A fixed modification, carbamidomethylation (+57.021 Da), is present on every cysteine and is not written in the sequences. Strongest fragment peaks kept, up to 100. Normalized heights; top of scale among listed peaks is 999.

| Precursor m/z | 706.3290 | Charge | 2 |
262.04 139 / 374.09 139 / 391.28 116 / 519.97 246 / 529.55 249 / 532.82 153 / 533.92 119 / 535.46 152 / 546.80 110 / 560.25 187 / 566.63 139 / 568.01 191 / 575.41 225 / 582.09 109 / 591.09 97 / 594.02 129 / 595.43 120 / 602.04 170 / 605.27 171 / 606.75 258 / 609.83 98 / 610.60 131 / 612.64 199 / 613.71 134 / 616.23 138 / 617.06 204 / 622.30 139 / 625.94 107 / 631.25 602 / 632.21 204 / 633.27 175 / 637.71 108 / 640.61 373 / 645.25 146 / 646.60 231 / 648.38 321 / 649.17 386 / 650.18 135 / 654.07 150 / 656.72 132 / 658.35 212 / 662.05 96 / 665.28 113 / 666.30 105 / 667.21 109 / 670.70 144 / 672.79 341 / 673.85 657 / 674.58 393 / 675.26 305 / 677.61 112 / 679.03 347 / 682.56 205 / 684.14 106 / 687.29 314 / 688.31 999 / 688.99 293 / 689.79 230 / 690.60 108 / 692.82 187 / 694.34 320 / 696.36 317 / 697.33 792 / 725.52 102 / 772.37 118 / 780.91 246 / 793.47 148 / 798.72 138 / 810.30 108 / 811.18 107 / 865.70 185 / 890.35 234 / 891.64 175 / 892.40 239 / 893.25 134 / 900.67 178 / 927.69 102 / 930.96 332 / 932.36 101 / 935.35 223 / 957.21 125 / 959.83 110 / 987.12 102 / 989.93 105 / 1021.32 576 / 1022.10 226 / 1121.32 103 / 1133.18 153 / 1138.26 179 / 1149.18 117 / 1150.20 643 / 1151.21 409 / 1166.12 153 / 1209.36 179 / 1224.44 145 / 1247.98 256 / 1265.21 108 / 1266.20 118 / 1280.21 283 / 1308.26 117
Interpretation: NFEENM[Oxidation]GSLQVK, firm, 99%
Elemental formula: C59H94N16O22S | Precursor mass error: -1.0 ppm | Share of listed intensity explained: 23% | Bond coverage: 7 of 11 | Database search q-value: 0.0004 | Protein's organism: Ceratopteris richardii | Observed mass: 1410.643 Da
What each peak is: 697.33 is precursor-H2O++, 1150.20 is y10, 631.25 is y6, 1021.32 is y9, 1151.21 is y10 iso1, 649.17 is y11++, 519.97 is b4, 892.40 is y8, 617.06 is b5-NH3, 632.21 is y6 iso1, 262.04 is b2, 374.09 is y3, 893.25 is y8 iso1, 1149.18 is b10-NH3, 1265.21 is b11

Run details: The sample is from Ceratopteris richardii. Protein cleavage by trypsin. Spectra were acquired on Orbitrap Fusion. Fragment masses are of low resolution, good to about 0.5 m/z.